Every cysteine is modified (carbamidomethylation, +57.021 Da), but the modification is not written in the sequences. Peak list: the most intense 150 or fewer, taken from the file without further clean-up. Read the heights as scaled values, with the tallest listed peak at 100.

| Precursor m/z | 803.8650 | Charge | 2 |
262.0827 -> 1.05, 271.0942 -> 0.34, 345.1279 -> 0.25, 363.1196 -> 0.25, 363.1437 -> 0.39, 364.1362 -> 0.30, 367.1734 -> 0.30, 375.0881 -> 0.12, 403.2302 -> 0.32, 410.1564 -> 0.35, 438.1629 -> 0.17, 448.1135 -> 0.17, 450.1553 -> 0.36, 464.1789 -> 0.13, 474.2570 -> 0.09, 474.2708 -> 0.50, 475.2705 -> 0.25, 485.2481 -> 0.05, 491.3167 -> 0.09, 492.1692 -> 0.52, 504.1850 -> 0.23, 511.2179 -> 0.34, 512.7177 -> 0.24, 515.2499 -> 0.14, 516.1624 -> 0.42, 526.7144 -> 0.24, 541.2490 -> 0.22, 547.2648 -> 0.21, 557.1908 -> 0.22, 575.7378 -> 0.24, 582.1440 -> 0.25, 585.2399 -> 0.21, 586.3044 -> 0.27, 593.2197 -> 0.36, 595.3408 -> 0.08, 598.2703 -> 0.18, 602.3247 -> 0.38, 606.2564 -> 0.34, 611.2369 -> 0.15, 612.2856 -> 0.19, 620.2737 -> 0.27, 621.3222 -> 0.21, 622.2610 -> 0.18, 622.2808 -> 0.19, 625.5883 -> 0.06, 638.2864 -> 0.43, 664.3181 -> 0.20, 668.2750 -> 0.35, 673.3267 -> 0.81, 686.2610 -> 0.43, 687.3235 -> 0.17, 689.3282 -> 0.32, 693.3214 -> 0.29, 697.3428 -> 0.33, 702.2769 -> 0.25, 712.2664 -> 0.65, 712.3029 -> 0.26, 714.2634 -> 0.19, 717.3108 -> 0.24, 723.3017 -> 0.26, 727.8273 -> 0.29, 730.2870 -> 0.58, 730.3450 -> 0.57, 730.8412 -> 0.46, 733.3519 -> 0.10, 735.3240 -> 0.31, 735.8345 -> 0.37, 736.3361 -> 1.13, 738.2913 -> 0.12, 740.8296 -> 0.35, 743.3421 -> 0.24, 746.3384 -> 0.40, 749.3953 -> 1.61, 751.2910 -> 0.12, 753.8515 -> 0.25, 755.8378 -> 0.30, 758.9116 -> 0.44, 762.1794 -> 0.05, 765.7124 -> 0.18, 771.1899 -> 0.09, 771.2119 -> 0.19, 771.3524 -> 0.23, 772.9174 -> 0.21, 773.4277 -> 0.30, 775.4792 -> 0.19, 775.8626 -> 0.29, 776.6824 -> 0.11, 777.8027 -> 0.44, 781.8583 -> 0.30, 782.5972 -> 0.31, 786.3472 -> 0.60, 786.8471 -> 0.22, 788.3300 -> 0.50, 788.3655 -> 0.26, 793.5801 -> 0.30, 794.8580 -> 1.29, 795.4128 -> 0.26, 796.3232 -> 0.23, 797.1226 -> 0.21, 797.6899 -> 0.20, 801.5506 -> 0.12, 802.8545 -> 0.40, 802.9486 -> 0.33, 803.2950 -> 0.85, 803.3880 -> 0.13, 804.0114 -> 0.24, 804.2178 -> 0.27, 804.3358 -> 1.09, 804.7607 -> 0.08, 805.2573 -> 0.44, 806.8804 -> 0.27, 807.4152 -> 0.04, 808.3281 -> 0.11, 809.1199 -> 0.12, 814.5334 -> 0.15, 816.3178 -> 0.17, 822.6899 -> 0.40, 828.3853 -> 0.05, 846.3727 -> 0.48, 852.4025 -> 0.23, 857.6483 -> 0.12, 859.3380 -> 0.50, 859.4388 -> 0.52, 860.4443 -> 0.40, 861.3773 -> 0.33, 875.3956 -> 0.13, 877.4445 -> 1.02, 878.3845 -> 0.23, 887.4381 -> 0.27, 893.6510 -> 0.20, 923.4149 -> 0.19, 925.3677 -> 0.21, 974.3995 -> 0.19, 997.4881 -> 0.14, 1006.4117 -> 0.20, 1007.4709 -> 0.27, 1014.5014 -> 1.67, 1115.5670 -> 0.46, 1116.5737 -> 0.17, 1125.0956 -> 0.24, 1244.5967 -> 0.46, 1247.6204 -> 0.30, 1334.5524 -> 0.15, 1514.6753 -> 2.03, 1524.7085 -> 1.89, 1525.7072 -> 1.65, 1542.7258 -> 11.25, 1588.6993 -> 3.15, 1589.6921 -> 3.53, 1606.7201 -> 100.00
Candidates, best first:
1) M[Oxidation]NTETHQFQAEVR (strong, 90%)
Modifications: oxidation on M1
Molecular formula: C66H103N21O24S
Calculated mass: 1605.7206 Da
Organism: Akkermansia muciniphila
Order not shown by the fragments: E11-R13
Ion assignments:
| m/z | ion |
|---|---|
| 262.0827 | b2 |
| 345.1279 | b3-18 |
| 403.2302 | y3 |
| 464.1789 | a4 |
| 474.2708 | y4 |
| 475.2705 | y4 isotope |
| 492.1692 | b4 |
| 593.2197 | b5 |
| 602.3247 | y5 |
| 664.3181 | y11-18^2+ |
| 673.3267 | y11^2+ |
| 712.2664 | b6-18 |
| 730.2870 | b6 |
| 730.3450 | y12^2+ |
| 730.8412 | y12^2+ isotope |
| 749.3953 | y6 |
| 794.8580 | prec-18^2+ |
| 859.4388 | y7-18 |
| 860.4443 | y7-18 isotope |
| 877.4445 | y7 |
| 997.4881 | y8-17 |
| 1014.5014 | y8 |
| 1115.5670 | y9 |
| 1116.5737 | y9 isotope |
| 1244.5967 | y10 |
| 1606.7201 | prec |

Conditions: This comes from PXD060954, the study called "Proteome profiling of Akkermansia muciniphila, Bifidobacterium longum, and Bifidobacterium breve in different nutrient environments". The specimen is from Akkermansia muciniphila ATCC BAA-835. Conditions of this sample: strain: ATCC BAA-835; treatment: monoculture; medium: BHI base medium; material: cell pellet; time: 24 h. Proteolysis: trypsin. Note that the instrument was timsTOF Pro.